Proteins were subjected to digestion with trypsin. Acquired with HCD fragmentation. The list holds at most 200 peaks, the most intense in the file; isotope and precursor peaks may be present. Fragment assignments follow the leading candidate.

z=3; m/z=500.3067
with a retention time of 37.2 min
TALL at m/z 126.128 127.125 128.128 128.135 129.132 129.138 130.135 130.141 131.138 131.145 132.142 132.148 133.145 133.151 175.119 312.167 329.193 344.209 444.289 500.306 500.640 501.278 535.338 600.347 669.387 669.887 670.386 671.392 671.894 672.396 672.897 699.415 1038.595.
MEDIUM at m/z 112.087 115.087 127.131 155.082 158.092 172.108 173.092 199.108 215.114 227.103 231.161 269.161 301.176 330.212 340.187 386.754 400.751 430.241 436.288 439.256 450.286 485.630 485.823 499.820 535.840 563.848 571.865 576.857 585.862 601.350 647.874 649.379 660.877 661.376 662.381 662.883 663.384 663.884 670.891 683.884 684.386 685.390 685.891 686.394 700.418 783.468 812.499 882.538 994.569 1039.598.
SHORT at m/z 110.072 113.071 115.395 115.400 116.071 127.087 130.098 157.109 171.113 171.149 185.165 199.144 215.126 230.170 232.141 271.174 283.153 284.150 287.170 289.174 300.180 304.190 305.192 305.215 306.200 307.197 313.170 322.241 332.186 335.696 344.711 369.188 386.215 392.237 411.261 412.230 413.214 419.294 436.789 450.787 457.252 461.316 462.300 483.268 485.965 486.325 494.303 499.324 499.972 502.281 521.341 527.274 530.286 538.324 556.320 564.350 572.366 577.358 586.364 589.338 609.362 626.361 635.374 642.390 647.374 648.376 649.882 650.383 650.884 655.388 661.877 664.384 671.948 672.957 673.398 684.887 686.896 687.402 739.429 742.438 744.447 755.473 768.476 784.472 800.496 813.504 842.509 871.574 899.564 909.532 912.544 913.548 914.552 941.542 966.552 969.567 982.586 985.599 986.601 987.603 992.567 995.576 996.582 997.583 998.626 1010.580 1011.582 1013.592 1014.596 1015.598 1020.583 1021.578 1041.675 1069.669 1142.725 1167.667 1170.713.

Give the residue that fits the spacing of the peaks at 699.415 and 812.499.
Here the gap is 113.084, a match for leucine or isoleucine (L/I) with its residue mass of 113.084.

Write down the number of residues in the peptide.
11 amino acid residues.

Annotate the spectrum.
y1 = 175.12 | y2 = 232.14 | y3 = 329.19 | y4 = 430.24 | y6 = 600.35 | y7 = 699.42 | y8 = 812.50 | y9 = 941.54 | y10 = 1038.60 | b1 = 461.32 | b1^2+ = 231.16 | b3^2+ = 344.21 | b4 = 800.50 | b4^2+ = 400.75 | b5 = 899.56 | b5^2+ = 450.29 | b6 = 998.63 | b7 = 1069.67 | b7^2+ = 535.34 | b8 = 1170.71 | b8^2+ = 585.86 | y1-H2O = 157.11 | y1-NH3 = 158.09 | y2-NH3 = 215.11 | y3-NH3 = 312.17 | y4-H2O = 412.23 | y4-NH3 = 413.21 | y5-H2O = 483.27 | y10-H2O = 1020.58 | b2-NH3^2+ = 271.17 | b3-NH3 = 670.39 | b3-NH3^2+ = 335.70 | b4-NH3 = 783.47 | b4-NH3^2+ = 392.24 | b5-NH3 = 882.54 | b8-H2O^2+ = 576.86 | a5 = 871.57 | a7 = 1041.68 | a8 = 1142.73 | parent-H2O^3+ = 494.30 | parent^3+ = 500.31 | int PG-CO = 127.09 | int PG = 155.08 | int VA = 171.11 | int VV-CO = 171.15 | int AT = 173.09 | int TP = 199.11 | int VV = 199.14 | int PE = 227.10 | int PEI = 340.19 | int PEIV = 439.26 | int PEIVV = 538.32 | int PEIVVA = 609.36 | imm R-NH3 = 112.09 | cleaved tag = 305.22 | reporter ion = 126.13 | reporter ion = 127.13 | reporter ion = 127.13 | reporter ion = 128.13 | reporter ion = 128.14 | reporter ion = 129.13 | reporter ion = 129.14 | reporter ion = 130.14 | reporter ion = 130.14 | reporter ion = 131.14 | reporter ion = 131.15 | reporter ion = 132.14 | reporter ion = 132.15 | reporter ion = 133.15 | reporter ion = 133.15 | y3-NH3 isotope = 313.17 | b3^2+ isotope = 344.71 | b5^2+ isotope = 450.79 | parent^3+ isotope = 500.64 | b7^2+ isotope = 535.84 | b8-H2O^2+ isotope = 577.36 | b8^2+ isotope = 586.36 | y6 isotope = 601.35 | y7 isotope = 700.42 | b4-NH3 isotope = 784.47 | y8 isotope = 813.50 | y10-H2O isotope = 1021.58 | y10 isotope = 1039.60

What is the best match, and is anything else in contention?
(tmtpro)-RPEIVVATPGR
ID confidence: near certain